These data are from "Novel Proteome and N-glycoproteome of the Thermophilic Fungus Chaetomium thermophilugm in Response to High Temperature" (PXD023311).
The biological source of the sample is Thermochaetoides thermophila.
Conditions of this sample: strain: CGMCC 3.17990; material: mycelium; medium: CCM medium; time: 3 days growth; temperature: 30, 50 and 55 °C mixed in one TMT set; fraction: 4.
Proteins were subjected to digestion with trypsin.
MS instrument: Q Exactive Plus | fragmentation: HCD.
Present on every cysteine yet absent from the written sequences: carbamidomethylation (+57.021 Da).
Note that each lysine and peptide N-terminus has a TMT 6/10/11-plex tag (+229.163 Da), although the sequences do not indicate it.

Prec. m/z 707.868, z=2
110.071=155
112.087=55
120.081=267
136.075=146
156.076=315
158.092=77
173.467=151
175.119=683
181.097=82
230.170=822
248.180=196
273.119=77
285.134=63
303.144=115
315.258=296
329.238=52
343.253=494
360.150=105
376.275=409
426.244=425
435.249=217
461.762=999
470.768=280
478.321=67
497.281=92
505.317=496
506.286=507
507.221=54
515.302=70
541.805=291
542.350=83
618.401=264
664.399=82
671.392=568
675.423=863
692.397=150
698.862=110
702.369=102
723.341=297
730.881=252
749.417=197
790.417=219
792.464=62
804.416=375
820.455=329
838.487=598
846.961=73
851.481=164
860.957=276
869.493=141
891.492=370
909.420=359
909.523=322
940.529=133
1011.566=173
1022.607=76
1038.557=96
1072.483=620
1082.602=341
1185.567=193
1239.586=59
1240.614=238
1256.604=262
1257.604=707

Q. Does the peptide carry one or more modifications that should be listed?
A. Nope.

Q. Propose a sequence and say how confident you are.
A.
1) LYWGAAFSDR (0.99)

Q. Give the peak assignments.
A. imm. R-NH3 = 112.087; imm. F = 120.081; imm. Y = 136.075; y1-NH3+ = 158.092; y1+ = 175.119; cleaved tag = 230.170; y2-NH3+ = 273.119; a1+ = 315.258; b1+ = 343.253; y3-NH3+ = 360.150; a2+ = 478.321; y4-NH3+ = 507.221; a3+ = 664.399; b3+ = 692.397; parent-H2O++ = 698.862; y7+ = 723.341; b4+ = 749.417; a5+ = 792.464; b5+ = 820.455; b6+ = 891.492; y8+ = 909.420; b7+ = 1038.557; y9+ = 1072.483; b9+ = 1240.614

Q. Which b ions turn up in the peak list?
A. b1, b3, b4, b5, b6, b7 and b9.